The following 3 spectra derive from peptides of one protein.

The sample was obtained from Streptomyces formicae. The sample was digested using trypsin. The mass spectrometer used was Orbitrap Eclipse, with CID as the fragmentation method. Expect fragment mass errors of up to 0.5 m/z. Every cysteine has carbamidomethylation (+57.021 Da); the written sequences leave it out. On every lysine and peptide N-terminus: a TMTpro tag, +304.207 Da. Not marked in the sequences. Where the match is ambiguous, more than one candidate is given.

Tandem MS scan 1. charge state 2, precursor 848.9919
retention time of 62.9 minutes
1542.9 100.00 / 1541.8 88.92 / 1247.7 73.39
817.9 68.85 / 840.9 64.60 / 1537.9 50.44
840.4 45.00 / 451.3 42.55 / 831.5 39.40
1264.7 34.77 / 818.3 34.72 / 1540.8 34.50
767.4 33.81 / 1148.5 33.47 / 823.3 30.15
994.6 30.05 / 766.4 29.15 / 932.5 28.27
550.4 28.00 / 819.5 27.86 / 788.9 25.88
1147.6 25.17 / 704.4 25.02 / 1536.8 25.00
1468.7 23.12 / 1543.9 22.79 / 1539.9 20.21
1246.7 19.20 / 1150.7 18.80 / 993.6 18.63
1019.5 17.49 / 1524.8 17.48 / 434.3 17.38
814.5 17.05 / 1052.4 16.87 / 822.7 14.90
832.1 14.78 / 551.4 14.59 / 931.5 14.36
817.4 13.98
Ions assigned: 434.3 b1 | 451.3 y1 | 550.4 y2 | 704.4 b4 | 766.4 y4 | 818.3 b5 | 840.4 parent-H2O++ | 840.9 parent-NH3++ | 931.5 b6 | 993.6 y6 | 1147.6 b8 | 1246.7 b9
Best hit: ENGVNLSEVK (prob. 99%)

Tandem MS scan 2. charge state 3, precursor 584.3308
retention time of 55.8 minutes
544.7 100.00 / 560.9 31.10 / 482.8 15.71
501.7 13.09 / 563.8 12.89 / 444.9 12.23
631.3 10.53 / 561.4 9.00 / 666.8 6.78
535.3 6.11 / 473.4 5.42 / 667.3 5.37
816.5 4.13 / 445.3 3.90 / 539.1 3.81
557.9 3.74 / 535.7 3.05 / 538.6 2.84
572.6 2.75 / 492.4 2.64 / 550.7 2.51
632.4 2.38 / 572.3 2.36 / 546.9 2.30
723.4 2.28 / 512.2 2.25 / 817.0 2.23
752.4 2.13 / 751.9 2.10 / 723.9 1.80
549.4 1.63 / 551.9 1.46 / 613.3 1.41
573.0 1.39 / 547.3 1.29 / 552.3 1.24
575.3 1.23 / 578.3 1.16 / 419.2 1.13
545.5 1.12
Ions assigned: 444.9 b9+++ | 482.8 b10+++ | 492.4 b6++ | 501.7 b11+++ | 544.7 b12+++ | 560.9 b7++ | 631.3 y6 | 632.4 y6 isotope | 666.8 b9++ | 751.9 b11++ | 816.5 b12++
Best hit: RPVVINHPDLGET (prob. 99%)

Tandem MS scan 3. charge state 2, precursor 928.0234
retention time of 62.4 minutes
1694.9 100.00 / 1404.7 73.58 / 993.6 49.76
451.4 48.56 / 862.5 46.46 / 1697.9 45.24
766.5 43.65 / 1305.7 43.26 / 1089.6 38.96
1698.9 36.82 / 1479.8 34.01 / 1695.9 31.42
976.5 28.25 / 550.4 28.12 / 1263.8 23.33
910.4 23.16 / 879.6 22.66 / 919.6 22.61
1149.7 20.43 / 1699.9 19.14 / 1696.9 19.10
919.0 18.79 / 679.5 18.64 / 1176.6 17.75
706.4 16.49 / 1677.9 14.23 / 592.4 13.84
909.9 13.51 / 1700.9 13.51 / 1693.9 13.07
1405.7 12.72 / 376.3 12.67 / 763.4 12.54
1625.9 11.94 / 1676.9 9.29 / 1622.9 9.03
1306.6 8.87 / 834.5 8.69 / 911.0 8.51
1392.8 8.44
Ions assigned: 376.3 b1 | 451.4 y1 | 550.4 y2 | 592.4 b3 | 679.5 y3 | 706.4 b4 | 763.4 b5 | 766.5 y4 | 834.5 a6 | 862.5 b6 | 879.6 y5 | 919.0 parent-H2O++ | 976.5 b7 | 993.6 y6 | 1089.6 b8 | 1149.7 y8 | 1176.6 b9 | 1263.8 y9 | 1305.7 b10 | 1306.6 b10 isotope | 1392.8 y10 | 1404.7 b11 | 1405.7 b11 isotope | 1479.8 y11
Best hit: ASENGVNLSEVK (prob. 99%)

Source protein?
Dihydrolipoamide acetyltransferase component of pyruvate dehydrogenase complex (KY5_2166, A0A291Q6W9).

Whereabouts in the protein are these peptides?
ASENGVNLSEVK (295-306), ENGVNLSEVK (297-306), RPVVINHPDLGET (533-545).

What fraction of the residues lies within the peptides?
4% (25 of 590 residues).